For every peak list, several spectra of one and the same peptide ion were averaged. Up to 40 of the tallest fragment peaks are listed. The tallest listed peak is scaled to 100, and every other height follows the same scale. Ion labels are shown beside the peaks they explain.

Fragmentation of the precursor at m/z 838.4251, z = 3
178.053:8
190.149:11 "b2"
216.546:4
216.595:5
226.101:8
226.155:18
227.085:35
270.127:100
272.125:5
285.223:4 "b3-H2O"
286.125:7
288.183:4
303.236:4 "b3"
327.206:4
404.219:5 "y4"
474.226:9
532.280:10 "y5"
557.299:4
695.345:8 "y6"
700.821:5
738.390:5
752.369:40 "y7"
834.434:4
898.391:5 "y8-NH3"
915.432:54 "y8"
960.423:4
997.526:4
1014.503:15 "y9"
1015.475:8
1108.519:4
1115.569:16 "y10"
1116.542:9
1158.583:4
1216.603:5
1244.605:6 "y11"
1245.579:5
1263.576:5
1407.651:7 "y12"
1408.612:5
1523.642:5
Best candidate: GK(+4)IANLFDKDYETVYGYQTAGR
Certainty: very strong
Chemical formula: C113H165[2H]4N29O36
Theoretical neutral mass: 2512.2536 Da
Explained intensity: 39%
Bonds covered: 11 of 21
Source protein: Vitamin B12 transporter BtuB (btuB, P06129)
Location: 583-604
Organism: Escherichia coli
Stretches of unproven order: G1-K2, A4-D10, T19-R22

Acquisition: Sample source (organism): Escherichia coli. For these spectra the fragmentation method was HCD.